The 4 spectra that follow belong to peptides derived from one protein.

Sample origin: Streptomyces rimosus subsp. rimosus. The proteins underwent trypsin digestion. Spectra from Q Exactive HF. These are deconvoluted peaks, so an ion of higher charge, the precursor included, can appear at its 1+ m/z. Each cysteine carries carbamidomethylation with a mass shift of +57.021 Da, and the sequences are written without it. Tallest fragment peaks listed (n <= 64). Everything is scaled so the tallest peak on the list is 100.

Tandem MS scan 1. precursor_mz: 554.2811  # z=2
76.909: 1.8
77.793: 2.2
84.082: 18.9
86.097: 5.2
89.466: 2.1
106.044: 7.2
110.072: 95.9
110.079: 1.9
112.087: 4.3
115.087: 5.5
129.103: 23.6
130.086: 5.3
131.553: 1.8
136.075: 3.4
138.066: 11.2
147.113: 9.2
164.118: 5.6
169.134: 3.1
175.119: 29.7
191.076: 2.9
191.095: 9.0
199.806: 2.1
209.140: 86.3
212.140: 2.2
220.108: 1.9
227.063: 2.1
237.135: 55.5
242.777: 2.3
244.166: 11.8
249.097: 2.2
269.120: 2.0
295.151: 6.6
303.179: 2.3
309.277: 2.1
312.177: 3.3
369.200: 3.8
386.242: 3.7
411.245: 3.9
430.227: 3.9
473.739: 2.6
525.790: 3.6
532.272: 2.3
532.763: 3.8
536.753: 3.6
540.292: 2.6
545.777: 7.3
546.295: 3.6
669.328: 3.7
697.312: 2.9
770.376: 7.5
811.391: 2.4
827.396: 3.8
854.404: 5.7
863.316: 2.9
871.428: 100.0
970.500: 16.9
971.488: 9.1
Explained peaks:
  175.119 y1
  312.177 y2
  411.245 y3
  540.292 y4
  669.328 y5
  770.376 y6
  871.428 y7
  970.500 y8
  237.135 b2
  697.312 b6
  295.151 y2-NH3
  854.404 y7-NH3
  209.140 a2
  545.777 precursor-NH3 2+
  110.072 imm(H)
  112.087 imm(R-NH3)
Possible identities:
* HVTTEEVHR, 99%

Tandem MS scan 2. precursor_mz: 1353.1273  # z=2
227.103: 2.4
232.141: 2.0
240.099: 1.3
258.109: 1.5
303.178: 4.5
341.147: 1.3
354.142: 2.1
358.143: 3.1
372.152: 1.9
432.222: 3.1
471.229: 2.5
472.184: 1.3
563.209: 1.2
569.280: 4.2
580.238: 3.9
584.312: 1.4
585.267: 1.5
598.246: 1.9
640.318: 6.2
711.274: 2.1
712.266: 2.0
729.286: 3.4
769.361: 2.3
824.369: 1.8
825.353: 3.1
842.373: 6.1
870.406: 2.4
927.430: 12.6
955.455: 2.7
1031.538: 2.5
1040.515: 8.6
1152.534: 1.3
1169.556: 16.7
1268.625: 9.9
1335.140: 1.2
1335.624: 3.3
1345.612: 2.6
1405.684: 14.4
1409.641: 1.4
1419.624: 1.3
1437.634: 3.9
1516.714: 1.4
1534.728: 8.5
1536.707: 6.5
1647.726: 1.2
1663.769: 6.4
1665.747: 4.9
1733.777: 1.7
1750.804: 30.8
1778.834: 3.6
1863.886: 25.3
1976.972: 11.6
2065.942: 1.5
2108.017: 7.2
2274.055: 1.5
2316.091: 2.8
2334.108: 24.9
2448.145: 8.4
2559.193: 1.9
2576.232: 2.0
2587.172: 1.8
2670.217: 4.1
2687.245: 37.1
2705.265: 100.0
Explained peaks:
  232.141 y2
  303.178 y3
  432.222 y4
  569.280 y5
  640.318 y6
  769.361 y7
  870.406 y8
  927.430 y9
  1040.515 y10
  1169.556 y11
  1268.625 y12
  1405.684 y13
  1534.728 y14
  1663.769 y15
  1750.804 y16
  1863.886 y17
  1976.972 y18
  2108.017 y19
  2334.108 y21
  2448.145 y22
  2576.232 y23
  258.109 b2
  372.152 b3
  598.246 b5
  729.286 b6
  842.373 b7
  955.455 b8
  1437.634 b12
  1536.707 b13
  1665.747 b14
  1778.834 b15
  2065.942 b18
  2274.055 b20
  1152.534 y11-NH3
  1516.714 y14-H2O
  1733.777 y16-NH3
  2316.091 y21-H2O
  2559.193 y23-NH3
  240.099 b2-H2O
  354.142 b3-H2O
  580.238 b5-H2O
  711.274 b6-H2O
  712.266 b6-NH3
  824.369 b7-H2O
  825.353 b7-NH3
  1419.624 b12-H2O
  1647.726 b14-H2O
  1409.641 a12
  2705.265 precursor
  227.103 int PE
  341.147 int NPE
  358.143 int PEM
  471.229 int PEMI
  472.184 int NPEM
  584.312 int PEMII
Possible identities:
* EQNPEMIISEEHVELGTEAHEAGR, 99%

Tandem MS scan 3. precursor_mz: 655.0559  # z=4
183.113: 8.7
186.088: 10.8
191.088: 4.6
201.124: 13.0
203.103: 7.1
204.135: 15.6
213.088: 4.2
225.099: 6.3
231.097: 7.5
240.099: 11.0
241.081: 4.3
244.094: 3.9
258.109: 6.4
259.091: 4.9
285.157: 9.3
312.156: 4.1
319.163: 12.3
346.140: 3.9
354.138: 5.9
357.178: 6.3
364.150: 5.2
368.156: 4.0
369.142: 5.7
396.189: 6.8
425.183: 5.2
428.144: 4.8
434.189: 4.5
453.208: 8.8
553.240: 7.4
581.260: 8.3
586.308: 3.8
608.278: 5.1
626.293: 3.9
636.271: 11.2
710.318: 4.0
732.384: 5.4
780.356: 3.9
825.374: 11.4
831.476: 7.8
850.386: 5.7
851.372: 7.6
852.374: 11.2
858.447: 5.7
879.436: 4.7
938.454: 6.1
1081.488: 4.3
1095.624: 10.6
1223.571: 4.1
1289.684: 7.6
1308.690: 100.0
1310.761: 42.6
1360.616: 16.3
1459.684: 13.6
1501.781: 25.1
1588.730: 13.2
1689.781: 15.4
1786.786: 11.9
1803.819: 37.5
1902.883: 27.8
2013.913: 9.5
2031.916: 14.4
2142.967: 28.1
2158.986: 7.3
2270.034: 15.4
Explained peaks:
  204.135 y2
  319.163 y3
  434.189 y4
  581.260 y5
  1360.616 y11
  1459.684 y12
  1588.730 y13
  1689.781 y14
  1803.819 y15
  1902.883 y16
  2031.916 y17
  201.124 b2
  1786.786 y15-NH3
  2013.913 y17-H2O
  2142.967 y18-NH3
  2270.034 y19-H2O
  183.113 b2-H2O
  312.156 b3-H2O
  357.178 int QEV
Possible identities:
* VTEQQEVNTEVHREEVEFDDGK, 99%

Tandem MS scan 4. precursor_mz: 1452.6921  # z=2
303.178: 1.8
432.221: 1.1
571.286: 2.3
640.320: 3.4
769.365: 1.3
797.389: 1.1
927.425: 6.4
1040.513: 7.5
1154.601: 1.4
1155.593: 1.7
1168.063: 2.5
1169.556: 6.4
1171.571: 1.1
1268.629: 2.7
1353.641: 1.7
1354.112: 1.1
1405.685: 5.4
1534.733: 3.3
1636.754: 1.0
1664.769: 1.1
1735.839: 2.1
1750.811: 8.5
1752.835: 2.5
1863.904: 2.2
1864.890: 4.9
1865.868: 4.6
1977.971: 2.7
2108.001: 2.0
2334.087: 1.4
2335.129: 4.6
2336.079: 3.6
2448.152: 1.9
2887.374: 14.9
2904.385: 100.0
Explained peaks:
  303.178 y3
  432.221 y4
  640.320 y6
  769.365 y7
  927.425 y9
  1040.513 y10
  1169.556 y11
  1268.629 y12
  1405.685 y13
  1534.733 y14
  1750.811 y16
  1863.904 y17
  2108.001 y19
  2334.087 y21
  2448.152 y22
  571.286 b5
  797.389 b7
  1154.601 b10
  1636.754 b14
  1735.839 b15
  1864.890 b16
  1977.971 b17
  2336.079 b21
  1353.641 b12-NH3
  2904.385 precursor
Possible identities:
* AKEQNPEMIISEEHVELGTEAHEAGR, 99%

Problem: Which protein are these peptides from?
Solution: PRC-barrel domain protein (SRIMR7_11620, A0ABY3YY85).

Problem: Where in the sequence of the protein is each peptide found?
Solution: AKEQNPEMIISEEHVELGTEAHEAGR (171-196), EQNPEMIISEEHVELGTEAHEAGR (173-196), HVTTEEVHR (202-210), VTEQQEVNTEVHREEVEFDDGK (274-295).

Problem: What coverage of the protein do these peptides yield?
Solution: In residues: 57 of 321, or 18%.